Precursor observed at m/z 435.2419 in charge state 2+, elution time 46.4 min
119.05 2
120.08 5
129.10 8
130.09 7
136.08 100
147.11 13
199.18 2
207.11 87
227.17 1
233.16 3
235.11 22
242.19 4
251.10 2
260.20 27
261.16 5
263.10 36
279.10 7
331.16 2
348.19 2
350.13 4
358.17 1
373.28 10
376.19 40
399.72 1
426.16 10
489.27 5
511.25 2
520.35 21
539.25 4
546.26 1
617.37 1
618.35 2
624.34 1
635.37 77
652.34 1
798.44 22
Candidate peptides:
* AYDFLLK	0.99
Modified residues: none
Calculated monoisotopic mass: 868.4695 Da
Precursor error: -0.2 ppm
Assignments:
120.08,F immonium
129.10,y1-H2O
130.09,y1-NH3
136.08,Y immonium
147.11,y1
199.18,LL-CO internal
207.11,a2
227.17,LL internal
233.16,FL-CO internal
235.11,b2
242.19,y2-H2O
251.10,YD-CO internal
260.20,y2
261.16,FL internal
263.10,DF internal
279.10,YD internal
350.13,b3
373.28,y3
376.19,DFL internal
399.72,y6^2
426.16,YDF internal
489.27,DFLL internal
520.35,y4
539.25,YDFL internal
617.37,y5-H2O
618.35,y5-NH3
635.37,y5
798.44,y6

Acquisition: Sample from Homo sapiens. Fragmentation: HCD.